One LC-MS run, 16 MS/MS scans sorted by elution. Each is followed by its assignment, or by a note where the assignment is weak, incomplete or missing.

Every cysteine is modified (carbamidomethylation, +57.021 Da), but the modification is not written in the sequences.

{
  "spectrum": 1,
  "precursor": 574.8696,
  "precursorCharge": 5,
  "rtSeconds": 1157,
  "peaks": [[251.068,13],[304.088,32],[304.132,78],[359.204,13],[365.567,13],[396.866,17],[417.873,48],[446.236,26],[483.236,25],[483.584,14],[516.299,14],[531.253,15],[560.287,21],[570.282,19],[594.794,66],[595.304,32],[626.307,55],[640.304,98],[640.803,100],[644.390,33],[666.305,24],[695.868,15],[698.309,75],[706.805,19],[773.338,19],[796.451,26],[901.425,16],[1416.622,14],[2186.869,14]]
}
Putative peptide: FRHELIHEGCPVDDTVKM[+15.9949]EDSPSR
How sure: probable
Annotation: 359.204 y3 +PSR, 446.236 y4 +S, 640.803 y11++, 698.309 y12++ +D, 531.253 y14+++ +PV, 570.282 b4, 796.451 b6 +LI, 560.287 b9++ +HEG, 640.304 b10++ +C, 666.305 y12-CH4SO++

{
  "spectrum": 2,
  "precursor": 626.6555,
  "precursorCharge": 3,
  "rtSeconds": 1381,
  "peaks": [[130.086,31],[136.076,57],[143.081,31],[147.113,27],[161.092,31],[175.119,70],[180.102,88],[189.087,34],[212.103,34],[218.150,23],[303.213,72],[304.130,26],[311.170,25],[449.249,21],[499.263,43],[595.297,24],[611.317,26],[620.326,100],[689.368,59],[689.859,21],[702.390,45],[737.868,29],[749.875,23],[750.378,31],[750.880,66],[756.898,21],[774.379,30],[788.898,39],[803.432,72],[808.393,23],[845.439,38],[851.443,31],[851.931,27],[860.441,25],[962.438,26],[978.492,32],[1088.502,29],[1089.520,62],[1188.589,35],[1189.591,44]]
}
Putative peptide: STIGGHVM[+15.9949]YLTGQVDKR
How sure: probable
Annotation: 175.119 y1 +R, 303.213 y2 +K, 702.390 y6, 803.432 y7 +T, 788.898 y14++, 845.439 y15++ +I, 189.087 b2 +ST, 962.438 b9, 756.898 y14-CH4SO++, 161.092 a2, 136.076 imm(Y)

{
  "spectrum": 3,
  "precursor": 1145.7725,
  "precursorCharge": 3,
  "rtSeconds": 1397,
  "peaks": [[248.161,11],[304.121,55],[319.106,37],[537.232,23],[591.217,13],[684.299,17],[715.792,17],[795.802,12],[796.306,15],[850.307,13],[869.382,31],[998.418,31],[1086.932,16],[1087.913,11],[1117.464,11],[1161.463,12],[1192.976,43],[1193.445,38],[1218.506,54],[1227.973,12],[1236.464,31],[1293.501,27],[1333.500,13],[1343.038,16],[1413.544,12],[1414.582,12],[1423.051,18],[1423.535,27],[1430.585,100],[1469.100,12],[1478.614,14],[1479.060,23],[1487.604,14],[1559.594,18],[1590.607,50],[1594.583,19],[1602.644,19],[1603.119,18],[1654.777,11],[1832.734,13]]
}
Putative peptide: CASGSQCVNSPDGHECVCPDGYEGQFCETK
How sure: secure
Annotation: 248.161 y2 +TK, 537.232 y4 +CE, 684.299 y5 +F, 869.382 y7 +GQ, 998.418 y8 +E, 1218.506 y10 +GY, 1430.585 y12 +PD, 715.792 y12++, 1590.607 y13 +C, 795.802 y13++, 1086.932 y18++, 1192.976 y20++ +PD, 1236.464 y21++ +S, 1293.501 y22++ +N, 1343.038 y23++ +V, 1423.051 y24++ +C, 1602.644 y28++, 319.106 b3 +CAS, 591.217 b6 +GSQ, 850.307 b8 +CV, 1594.583 b28++, 1413.544 y12-NH3, 1227.973 y21-NH3++, 796.306 y13++ iso1

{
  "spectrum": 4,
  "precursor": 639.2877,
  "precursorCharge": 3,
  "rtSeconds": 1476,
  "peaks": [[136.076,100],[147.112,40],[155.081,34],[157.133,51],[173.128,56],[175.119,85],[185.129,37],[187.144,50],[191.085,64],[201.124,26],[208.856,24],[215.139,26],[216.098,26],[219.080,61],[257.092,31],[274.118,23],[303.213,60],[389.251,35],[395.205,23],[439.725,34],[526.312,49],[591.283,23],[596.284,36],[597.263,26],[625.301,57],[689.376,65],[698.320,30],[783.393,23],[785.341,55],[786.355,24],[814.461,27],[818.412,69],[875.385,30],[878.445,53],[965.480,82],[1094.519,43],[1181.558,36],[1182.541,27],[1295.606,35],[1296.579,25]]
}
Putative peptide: M[+15.9949]ATSDVNSEFEYHTIR
How sure: secure
Annotation: 175.119 y1 +R, 389.251 y3 +TI, 526.312 y4 +H, 689.376 y5 +Y, 818.412 y6 +E, 965.480 y7 +F, 1094.519 y8 +E, 1181.558 y9 +S, 591.283 y9++, 1295.606 y10 +N, 219.080 b2 +M[+15.9949]A, 155.081 b2-CH4SO, 191.085 a2, 187.144 int TI-CO, 215.139 int TI, 136.076 imm(Y)

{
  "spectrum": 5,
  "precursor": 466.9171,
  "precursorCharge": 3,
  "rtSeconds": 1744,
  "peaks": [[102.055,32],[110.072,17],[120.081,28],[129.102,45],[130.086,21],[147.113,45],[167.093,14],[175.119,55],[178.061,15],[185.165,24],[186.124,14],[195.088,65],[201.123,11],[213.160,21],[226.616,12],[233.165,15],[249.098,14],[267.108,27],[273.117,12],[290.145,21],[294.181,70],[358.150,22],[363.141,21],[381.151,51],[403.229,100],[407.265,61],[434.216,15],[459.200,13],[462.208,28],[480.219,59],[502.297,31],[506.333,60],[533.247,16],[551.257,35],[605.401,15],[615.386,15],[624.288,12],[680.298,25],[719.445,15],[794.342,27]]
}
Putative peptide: EHNVAENVVLFK
How sure: secure
Annotation: 147.113 y1 +K, 294.181 y2 +F, 407.265 y3 +L, 506.333 y4 +V, 605.401 y5 +V, 719.445 y6 +N, 267.108 b2 +EH, 381.151 b3 +N, 480.219 b4 +V, 551.257 b5 +A, 680.298 b6 +E, 794.342 b7 +N, 129.102 y1-H2O, 130.086 y1-NH3, 249.098 b2-H2O, 363.141 b3-H2O, 462.208 b4-H2O, 533.247 b5-H2O, 102.055 a1, 185.165 int VL-CO, 213.160 int VL, 110.072 imm(H), 120.081 imm(F)

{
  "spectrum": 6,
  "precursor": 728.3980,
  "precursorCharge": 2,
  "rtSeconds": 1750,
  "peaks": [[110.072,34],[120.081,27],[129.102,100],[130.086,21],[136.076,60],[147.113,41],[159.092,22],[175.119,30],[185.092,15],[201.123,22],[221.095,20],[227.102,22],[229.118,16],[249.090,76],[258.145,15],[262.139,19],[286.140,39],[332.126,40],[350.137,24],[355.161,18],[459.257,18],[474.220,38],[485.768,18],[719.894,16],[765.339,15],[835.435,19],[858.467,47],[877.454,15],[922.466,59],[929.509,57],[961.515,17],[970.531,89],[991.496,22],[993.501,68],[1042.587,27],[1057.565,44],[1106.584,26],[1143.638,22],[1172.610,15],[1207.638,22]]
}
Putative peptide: IDGLSPEQATAVVR
How sure: probable
Annotation: 175.119 y1 +R, 970.531 y9, 485.768 y9++, 1057.565 y10 +S, 229.118 b2 +ID, 286.140 b3 +G, 201.123 a2, 258.145 a3, 355.161 int PEQ
Probably mixed in: M[+15.9949]TTLASAEM[+15.9949]IVTR/2 at m/z 728.36, with 249.090 b2, 350.137 b3, 835.435 y7, 922.466 y8, 993.501 y9, 1106.584 y10, 1207.638 y11

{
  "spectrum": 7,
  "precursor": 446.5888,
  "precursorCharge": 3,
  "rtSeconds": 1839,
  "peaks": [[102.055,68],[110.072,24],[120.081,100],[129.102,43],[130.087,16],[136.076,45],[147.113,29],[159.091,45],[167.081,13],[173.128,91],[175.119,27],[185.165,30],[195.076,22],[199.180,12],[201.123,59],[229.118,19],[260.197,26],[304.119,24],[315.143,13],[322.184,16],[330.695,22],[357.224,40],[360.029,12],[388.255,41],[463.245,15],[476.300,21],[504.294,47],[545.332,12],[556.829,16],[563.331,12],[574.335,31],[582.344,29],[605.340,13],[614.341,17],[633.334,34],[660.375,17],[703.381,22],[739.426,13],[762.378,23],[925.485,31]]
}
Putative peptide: SIVIDASGHLLGR
How sure: probable
Annotation: 175.119 y1 +R, 739.426 y7, 925.485 y9 +DA, 463.245 y9++, 201.123 b2 +SI, 173.128 a2, 110.072 imm(H)

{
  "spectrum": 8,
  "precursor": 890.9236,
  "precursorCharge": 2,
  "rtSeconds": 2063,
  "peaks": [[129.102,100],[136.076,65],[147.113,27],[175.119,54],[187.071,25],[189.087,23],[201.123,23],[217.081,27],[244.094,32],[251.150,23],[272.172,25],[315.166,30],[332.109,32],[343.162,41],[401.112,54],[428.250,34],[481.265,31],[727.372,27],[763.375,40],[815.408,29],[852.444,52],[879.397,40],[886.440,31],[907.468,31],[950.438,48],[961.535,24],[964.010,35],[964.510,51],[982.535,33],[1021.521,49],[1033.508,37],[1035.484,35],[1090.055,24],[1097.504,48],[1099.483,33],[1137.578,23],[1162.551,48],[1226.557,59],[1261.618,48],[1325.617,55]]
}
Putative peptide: IGEGVVEFASLNDM[+15.9949]QR
How sure: probable
Annotation: 175.119 y1 +R, 879.397 y7, 950.438 y8 +A, 1097.504 y9 +F, 1226.557 y10 +E, 1325.617 y11 +V, 886.440 y8-CH4SO, 1033.508 y9-CH4SO, 1162.551 y10-CH4SO, 1261.618 y11-CH4SO

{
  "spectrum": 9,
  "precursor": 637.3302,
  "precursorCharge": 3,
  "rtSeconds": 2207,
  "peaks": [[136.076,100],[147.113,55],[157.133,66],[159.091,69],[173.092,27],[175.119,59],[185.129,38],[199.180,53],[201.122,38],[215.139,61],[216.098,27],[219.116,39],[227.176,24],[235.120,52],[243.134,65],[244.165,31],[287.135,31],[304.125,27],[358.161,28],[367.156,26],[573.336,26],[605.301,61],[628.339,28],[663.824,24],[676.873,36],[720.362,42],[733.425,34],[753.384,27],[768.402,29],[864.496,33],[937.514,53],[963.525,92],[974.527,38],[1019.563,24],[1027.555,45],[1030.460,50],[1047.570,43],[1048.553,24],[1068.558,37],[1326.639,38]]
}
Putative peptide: ALTNAIEEMGFETSLKR
How sure: probable
Annotation: 175.119 y1 +R, 733.425 y6, 937.514 y8 +GF, 1068.558 y9 +M, 1326.639 y11 +EE, 663.824 y11++, 720.362 y12++ +I, 185.129 b2 +AL, 157.133 a2, 287.135 int TNA

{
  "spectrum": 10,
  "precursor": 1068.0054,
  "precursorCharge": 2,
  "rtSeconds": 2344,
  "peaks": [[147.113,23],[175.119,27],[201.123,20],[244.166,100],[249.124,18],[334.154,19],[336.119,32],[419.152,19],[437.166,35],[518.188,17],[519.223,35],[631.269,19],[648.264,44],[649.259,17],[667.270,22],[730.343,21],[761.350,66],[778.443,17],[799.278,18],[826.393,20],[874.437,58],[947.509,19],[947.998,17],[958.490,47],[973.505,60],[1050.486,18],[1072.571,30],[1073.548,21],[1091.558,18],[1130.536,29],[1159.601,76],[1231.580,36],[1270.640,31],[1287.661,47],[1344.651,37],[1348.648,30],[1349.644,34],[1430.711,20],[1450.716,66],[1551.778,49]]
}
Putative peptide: YGDTFTYQSVVILECDPK
How sure: secure
Annotation: 147.113 y1 +K, 244.166 y2 +P, 519.223 y4 +CD, 648.264 y5 +E, 761.350 y6 +L, 874.437 y7 +I, 973.505 y8 +V, 1072.571 y9 +V, 1159.601 y10 +S, 1287.661 y11 +Q, 1450.716 y12 +Y, 1551.778 y13 +T, 336.119 b3 +YGD, 437.166 b4 +T, 1270.640 y11-NH3, 419.152 b4-H2O, 667.270 b6-H2O, 249.124 int TF, 518.188 int LECD

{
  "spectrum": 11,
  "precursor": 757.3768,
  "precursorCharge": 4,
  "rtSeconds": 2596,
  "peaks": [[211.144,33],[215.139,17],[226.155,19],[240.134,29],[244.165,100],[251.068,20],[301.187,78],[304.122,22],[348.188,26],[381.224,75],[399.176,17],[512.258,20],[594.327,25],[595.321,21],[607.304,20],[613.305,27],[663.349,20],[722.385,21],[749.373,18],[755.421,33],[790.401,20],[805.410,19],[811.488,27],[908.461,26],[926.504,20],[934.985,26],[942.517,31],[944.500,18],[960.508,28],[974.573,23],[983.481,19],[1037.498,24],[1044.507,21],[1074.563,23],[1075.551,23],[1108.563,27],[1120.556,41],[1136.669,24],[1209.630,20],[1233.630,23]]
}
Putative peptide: GHGFITPDDGGKDIFVHISDIEGEFVPK
How sure: probable
Annotation: 244.165 y2 +PK, 805.410 y7, 1120.556 y10 +SDI, 1233.630 y11 +I, 399.176 b4, 512.258 b5 +I, 613.305 b6 +T, 226.155 y2-H2O

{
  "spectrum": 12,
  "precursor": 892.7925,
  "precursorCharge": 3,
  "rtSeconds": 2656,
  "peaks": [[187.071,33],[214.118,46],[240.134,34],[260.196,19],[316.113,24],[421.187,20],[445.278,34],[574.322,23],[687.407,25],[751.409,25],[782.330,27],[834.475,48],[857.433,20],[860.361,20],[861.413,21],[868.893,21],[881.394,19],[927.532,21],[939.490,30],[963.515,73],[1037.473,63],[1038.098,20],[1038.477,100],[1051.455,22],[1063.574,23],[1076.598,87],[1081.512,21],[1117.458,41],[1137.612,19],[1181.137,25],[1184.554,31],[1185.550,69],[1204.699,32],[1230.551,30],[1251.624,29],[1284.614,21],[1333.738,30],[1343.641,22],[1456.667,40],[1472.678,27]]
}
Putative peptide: DAESAEKEQELLEKLEFLEGQLK
How sure: secure
Annotation: 260.196 y2 +LK, 445.278 y4 +GQ, 574.322 y5 +E, 687.407 y6 +L, 834.475 y7 +F, 963.515 y8 +E, 1076.598 y9 +L, 1204.699 y10 +K, 1333.738 y11 +E, 1137.612 y19++, 1181.137 y20++ +S, 187.071 b2 +DA, 316.113 b3 +E, 860.361 b8, 1117.458 b10 +QE, 1230.551 b11 +L, 1343.641 b12 +L, 1472.678 b13 +E, 857.433 b15++ +KL

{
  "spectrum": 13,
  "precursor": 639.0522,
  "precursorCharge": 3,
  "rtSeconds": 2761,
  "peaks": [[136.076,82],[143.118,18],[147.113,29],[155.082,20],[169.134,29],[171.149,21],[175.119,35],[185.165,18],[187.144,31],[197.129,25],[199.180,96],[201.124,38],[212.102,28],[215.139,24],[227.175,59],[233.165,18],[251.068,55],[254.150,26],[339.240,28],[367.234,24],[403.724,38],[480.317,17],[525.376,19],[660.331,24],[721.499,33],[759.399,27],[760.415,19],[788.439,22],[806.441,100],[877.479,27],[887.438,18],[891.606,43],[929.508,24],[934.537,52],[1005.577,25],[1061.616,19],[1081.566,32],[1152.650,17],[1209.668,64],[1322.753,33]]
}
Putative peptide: LLLGPVLGFAPNSLTFKK
How sure: probable
Annotation: 147.113 y1 +K, 934.537 y8, 1005.577 y9 +A, 1152.650 y10 +F, 1209.668 y11 +G, 1322.753 y12 +L, 788.439 y15++ +GPV, 227.175 b2 +LL, 199.180 a2, 254.150 int GPV, 367.234 int LGPV

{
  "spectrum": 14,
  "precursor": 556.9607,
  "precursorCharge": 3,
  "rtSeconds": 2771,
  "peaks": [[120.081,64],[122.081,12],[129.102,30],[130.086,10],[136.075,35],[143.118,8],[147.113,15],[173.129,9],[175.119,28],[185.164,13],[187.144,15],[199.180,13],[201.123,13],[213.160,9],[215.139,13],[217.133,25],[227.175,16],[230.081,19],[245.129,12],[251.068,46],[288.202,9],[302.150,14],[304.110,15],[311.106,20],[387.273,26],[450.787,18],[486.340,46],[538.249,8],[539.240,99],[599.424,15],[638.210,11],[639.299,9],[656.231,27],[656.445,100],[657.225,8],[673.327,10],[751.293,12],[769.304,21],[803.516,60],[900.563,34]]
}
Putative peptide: YM[+15.9949]TEDIPFGLVVIR
How sure: secure
Annotation: 175.119 y1 +R, 288.202 y2 +I, 387.273 y3 +V, 486.340 y4 +V, 599.424 y5 +L, 656.445 y6 +G, 803.516 y7 +F, 900.563 y8 +P, 450.787 y8++, 311.106 b2 +YM[+15.9949], 656.231 b5 +TED, 769.304 b6 +I, 638.210 b5-H2O, 751.293 b6-H2O, 185.164 int LV-CO, 213.160 int LV, 217.133 int PF-CO, 245.129 int PF, 302.150 int PFG, 120.081 imm(F), 136.075 imm(Y)

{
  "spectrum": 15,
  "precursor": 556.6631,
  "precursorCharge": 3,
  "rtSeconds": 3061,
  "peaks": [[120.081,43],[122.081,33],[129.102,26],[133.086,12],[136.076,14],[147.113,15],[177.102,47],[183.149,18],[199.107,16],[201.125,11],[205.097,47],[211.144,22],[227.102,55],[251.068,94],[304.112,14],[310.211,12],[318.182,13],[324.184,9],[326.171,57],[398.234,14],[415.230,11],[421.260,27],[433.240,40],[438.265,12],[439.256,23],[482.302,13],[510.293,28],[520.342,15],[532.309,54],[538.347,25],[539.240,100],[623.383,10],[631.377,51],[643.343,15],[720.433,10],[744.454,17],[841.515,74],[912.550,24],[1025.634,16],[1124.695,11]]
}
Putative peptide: GFLPEVLAPLVVGTQK
How sure: secure
Annotation: 147.113 y1 +K, 433.240 y4 +GTQ, 532.309 y5 +V, 631.377 y6 +V, 744.454 y7 +L, 841.515 y8 +P, 421.260 y8++, 912.550 y9 +A, 1025.634 y10 +L, 1124.695 y11 +V, 205.097 b2 +GF, 318.182 b3 +L, 415.230 b4 +P, 643.343 b6 +EV, 129.102 y1-H2O, 177.102 a2, 183.149 int LP-CO, 199.107 int PE-CO, 211.144 int LP, 227.102 int PE, 310.211 int PLV, 326.171 int PEV, 439.256 int LPEV, 510.293 int PEVLA, 120.081 imm(F)

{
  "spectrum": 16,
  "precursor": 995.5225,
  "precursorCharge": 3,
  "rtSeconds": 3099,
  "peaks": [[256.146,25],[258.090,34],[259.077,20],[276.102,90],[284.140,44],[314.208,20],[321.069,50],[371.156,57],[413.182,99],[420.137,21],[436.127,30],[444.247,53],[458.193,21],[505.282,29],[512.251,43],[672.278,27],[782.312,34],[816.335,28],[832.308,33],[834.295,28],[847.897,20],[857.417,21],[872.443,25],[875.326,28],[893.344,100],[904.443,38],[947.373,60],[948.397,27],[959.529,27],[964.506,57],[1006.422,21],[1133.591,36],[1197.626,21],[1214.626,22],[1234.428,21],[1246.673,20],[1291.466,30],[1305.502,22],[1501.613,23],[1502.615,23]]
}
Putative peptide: RPYLAFDDVLGDALQHTLPSFALPAEK
How sure: uncertain
Could also be: MISNDTLRQAFNIPHLVMVGRQNMAK (outside chance)
Different peptides fit this precursor.
Annotation (best match): 444.247 y4, 959.529 y9, 1214.626 b22++

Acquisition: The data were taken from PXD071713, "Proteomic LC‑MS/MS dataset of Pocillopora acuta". organism=Pocillopora acuta. Experimental condition: material: whole larvae (pool of 10); time: stage 4 settler. The peptides result from digestion with trypsin. Measured on Q Exactive HF (HCD).